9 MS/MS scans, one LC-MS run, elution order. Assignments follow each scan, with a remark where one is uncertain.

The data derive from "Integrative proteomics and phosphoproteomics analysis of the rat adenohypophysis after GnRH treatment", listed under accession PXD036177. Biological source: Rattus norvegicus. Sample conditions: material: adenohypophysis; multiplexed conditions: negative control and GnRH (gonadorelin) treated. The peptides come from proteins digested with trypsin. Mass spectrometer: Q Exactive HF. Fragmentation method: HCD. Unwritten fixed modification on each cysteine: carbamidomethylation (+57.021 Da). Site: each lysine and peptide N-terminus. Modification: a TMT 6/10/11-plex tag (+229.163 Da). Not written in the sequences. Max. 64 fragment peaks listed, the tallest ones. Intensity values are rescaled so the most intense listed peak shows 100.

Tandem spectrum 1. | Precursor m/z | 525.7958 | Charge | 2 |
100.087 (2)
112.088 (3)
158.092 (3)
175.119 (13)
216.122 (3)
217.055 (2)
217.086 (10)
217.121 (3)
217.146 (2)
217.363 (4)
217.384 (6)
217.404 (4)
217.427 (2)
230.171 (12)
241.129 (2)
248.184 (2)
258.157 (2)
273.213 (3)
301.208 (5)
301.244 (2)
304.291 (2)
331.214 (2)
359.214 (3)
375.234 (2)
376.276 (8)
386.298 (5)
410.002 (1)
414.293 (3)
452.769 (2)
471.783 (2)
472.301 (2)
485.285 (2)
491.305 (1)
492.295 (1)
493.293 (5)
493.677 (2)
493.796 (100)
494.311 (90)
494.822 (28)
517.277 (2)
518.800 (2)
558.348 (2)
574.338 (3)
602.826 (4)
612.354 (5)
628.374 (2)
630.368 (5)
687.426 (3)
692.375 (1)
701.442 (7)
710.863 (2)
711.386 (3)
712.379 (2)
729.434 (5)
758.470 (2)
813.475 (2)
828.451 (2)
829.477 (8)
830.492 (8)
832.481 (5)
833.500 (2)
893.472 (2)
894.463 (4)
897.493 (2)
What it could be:
1. ELGTVM[Oxidation]R (prob. 65%)
Peak assignments: 112.09 -> imm R-NH3; 158.09 -> y1-NH3+; 175.12 -> y1+; 230.17 -> whole tag; 258.16 -> y2-CH4SO+; 331.21 -> a1+; 359.21 -> b1+; 472.30 -> b2+; 493.80 -> precursor-CH4SO++; 517.28 -> precursor-NH3++; 612.35 -> b4-H2O+; 628.37 -> y6-CH4SO+; 630.37 -> b4+; 692.38 -> y6+; 701.44 -> a5+; 729.43 -> b5+

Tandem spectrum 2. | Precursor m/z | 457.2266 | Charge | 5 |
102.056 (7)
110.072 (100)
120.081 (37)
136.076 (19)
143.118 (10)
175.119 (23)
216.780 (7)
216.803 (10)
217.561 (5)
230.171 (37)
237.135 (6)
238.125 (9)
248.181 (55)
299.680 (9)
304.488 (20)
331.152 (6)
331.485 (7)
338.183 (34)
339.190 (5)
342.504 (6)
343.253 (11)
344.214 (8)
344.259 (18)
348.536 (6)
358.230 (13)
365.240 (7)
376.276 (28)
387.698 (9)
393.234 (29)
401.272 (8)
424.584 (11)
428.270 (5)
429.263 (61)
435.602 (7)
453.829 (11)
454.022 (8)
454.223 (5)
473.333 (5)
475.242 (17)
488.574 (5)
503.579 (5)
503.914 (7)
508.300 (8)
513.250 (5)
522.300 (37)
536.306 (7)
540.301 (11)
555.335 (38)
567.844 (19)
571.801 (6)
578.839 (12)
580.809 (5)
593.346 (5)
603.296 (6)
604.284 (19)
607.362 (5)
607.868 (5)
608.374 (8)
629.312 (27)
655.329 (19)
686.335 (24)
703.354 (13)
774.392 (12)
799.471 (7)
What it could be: no confident match

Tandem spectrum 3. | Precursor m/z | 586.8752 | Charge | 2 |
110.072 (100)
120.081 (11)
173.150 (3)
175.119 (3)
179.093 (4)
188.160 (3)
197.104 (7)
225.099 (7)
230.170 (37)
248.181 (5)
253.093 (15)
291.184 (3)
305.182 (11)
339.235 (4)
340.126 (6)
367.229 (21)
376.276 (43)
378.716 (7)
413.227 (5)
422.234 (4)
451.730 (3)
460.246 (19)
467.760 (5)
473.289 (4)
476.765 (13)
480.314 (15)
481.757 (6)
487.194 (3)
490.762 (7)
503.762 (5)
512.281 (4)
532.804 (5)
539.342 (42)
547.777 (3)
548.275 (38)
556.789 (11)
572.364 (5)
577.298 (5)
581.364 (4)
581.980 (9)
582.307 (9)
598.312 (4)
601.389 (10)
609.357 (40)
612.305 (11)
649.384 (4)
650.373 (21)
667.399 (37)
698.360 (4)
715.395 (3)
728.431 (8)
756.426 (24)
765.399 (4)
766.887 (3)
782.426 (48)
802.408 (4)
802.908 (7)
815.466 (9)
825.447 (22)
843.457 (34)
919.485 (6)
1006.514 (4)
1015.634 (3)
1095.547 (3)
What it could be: none found

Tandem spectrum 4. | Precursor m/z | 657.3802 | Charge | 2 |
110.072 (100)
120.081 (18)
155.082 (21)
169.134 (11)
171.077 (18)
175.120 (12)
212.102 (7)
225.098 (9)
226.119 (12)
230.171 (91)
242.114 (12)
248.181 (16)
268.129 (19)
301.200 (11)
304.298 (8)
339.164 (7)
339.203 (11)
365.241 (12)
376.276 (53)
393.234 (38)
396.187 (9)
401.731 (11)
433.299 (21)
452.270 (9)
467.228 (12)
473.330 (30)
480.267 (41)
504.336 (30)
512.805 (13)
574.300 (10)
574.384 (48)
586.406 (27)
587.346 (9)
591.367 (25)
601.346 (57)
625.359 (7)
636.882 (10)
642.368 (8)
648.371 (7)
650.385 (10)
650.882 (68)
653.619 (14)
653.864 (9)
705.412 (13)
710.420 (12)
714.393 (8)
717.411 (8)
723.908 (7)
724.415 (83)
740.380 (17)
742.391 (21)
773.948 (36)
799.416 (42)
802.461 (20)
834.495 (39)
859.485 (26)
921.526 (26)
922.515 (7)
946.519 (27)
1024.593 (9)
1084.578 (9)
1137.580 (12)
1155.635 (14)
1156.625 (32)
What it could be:
1. YSIM[Oxidation]PTK (prob. 40%)
Peak assignments: 230.17 -> whole tag; 365.24 -> a1+; 376.28 -> y1+; 393.23 -> b1+; 452.27 -> a2+; 480.27 -> b2+; 648.37 -> precursor-H2O++; 740.38 -> b4+; 834.50 -> y5+; 921.53 -> y6+

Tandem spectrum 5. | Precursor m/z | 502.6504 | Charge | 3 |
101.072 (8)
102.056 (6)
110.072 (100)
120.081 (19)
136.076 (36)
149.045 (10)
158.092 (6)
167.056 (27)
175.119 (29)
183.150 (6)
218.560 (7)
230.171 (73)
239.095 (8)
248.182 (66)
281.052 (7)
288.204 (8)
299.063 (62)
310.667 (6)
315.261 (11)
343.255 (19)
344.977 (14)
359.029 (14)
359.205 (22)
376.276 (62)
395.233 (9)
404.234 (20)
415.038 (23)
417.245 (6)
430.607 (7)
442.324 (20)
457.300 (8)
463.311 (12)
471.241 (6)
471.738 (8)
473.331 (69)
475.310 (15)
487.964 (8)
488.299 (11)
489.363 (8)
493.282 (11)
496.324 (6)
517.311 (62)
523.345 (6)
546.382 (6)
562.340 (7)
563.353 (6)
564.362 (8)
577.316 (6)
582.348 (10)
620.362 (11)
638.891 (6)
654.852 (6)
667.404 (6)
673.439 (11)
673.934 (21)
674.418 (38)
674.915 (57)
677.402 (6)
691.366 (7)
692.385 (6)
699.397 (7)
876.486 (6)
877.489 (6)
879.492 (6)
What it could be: unassigned

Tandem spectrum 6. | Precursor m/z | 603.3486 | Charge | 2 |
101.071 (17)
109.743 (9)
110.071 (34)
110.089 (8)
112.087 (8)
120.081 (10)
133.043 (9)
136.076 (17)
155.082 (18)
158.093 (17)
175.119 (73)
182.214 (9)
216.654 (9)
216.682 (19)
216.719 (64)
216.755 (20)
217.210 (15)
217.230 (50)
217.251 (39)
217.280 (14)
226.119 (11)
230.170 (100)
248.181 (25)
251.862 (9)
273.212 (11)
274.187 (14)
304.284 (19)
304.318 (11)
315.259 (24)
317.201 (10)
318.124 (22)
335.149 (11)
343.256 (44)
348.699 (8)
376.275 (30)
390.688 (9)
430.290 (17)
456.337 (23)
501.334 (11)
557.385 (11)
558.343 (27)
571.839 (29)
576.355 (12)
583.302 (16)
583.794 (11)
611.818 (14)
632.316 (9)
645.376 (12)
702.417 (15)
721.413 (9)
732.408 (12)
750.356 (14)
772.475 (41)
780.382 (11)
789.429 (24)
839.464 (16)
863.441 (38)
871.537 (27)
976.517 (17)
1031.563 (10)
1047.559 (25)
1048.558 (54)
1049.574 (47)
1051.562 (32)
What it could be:
1. LLTSQVCR (prob. 70%)
Peak assignments: 101.07 -> imm Q; 112.09 -> imm R-NH3; 133.04 -> imm C(cam); 158.09 -> y1-NH3+; 175.12 -> y1+; 230.17 -> whole tag; 315.26 -> a1+; 318.12 -> y2-NH3+; 335.15 -> y2+; 343.26 -> b1+; 456.34 -> b2+; 557.39 -> b3+; 750.36 -> y6+; 772.48 -> b5+; 863.44 -> y7+; 871.54 -> b6+; 1031.56 -> b7+

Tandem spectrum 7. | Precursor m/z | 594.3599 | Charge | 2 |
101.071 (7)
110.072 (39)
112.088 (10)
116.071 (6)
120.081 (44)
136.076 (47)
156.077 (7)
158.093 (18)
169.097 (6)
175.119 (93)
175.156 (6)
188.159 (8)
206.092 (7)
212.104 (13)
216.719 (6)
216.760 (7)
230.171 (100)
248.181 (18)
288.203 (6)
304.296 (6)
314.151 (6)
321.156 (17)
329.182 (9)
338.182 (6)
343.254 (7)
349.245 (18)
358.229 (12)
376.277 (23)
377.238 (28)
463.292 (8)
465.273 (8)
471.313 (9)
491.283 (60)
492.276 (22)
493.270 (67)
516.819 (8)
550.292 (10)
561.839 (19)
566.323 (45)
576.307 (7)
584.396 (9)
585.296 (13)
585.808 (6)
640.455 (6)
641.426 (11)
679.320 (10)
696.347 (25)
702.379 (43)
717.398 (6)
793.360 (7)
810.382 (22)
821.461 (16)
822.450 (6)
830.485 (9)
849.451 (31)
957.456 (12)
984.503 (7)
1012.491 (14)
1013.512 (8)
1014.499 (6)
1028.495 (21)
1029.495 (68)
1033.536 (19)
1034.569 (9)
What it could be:
1. QIIGPFQR (prob. 55%)
Peak assignments: 101.07 -> imm Q; 112.09 -> imm R-NH3; 120.08 -> imm F; 158.09 -> y1-NH3+; 175.12 -> y1+; 230.17 -> whole tag; 358.23 -> b1+; 471.31 -> b2+; 584.40 -> b3+; 641.43 -> b4+; 717.40 -> y6+; 830.49 -> y7+

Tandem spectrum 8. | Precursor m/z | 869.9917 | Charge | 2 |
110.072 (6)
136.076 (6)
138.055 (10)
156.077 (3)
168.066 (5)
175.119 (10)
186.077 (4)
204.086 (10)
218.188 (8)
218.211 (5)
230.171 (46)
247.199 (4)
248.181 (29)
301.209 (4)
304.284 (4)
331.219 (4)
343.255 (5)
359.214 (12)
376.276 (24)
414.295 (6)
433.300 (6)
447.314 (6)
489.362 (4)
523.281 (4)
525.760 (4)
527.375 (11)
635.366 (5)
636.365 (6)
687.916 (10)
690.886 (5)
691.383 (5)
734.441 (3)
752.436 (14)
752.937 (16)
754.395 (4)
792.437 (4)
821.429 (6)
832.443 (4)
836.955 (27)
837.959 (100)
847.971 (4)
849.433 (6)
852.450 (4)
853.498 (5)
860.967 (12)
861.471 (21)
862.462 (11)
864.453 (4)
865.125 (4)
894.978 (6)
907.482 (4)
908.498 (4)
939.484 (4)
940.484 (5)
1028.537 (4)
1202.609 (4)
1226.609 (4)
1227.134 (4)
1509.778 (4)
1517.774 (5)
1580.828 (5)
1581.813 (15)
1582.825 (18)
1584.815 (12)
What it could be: not identified

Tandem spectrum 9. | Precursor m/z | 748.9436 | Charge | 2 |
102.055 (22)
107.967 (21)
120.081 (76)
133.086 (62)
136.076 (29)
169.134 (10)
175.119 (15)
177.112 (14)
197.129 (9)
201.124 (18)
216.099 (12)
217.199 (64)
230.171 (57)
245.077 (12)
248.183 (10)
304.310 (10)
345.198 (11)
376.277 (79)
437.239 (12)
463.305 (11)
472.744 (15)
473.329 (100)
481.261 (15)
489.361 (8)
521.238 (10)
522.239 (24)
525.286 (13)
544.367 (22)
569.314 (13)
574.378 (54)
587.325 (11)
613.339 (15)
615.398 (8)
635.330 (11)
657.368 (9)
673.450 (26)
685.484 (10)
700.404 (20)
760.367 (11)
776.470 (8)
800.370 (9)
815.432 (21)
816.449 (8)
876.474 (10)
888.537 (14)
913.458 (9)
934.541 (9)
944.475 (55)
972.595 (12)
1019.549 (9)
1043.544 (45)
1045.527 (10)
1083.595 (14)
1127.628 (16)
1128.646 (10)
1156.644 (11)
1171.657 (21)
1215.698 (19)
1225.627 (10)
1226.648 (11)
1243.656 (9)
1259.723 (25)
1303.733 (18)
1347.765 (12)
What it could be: none found